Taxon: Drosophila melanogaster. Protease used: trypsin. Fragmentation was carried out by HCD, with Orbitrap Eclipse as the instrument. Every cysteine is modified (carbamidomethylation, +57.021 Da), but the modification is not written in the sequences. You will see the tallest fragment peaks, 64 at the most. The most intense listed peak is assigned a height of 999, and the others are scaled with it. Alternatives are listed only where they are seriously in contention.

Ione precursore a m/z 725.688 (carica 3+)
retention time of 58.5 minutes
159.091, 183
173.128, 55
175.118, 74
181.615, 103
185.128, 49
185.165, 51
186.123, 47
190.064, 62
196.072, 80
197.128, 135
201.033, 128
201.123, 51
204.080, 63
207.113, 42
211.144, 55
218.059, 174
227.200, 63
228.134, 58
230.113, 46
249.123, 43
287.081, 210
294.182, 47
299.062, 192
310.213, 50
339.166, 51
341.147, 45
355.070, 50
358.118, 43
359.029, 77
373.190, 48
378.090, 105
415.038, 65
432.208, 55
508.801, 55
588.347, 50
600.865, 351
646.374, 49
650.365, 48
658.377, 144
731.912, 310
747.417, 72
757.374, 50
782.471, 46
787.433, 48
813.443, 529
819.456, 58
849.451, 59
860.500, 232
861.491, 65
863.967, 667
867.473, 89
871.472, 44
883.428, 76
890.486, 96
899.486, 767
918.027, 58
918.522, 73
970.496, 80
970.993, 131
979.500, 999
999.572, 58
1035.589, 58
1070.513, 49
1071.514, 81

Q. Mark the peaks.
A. 175.118 y1 +R; 650.365 y6; 860.500 y8 +PI; 508.801 y9 2+ +R; 600.865 y11 2+ +AL; 658.377 y12 2+ +D; 731.912 y13 2+ +F; 813.443 y14 2+ +Y; 863.967 y15 2+ +T; 899.486 y16 2+ +A; 979.500 y17 2+ +C; 218.059 b2 +GC; 378.090 b3 +C; 999.572 y9-NH3; 890.486 y16-H2O 2+; 970.496 y17-H2O 2+; 970.993 y17-NH3 2+; 190.064 a2; 185.128 int(AL); 211.144 int(PI)

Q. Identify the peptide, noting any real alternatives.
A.
  GCCATYFDALRPIFIAGSR [firm, 99%]

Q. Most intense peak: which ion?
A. m/z 979.500: y17 2+, the last 17 residues (CATYFDALRPIFIAGSR), charge 2+.

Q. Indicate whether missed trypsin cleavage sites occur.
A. It has none.

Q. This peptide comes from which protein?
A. FI03275p (CG32164-RA, B5RIL6), residues 934 to 952; it is shared, with other genes numbering 2.

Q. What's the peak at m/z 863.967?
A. Identity of m/z 863.967: y15 2+ - the last 15 residues (TYFDALRPIFIAGSR), charge 2+.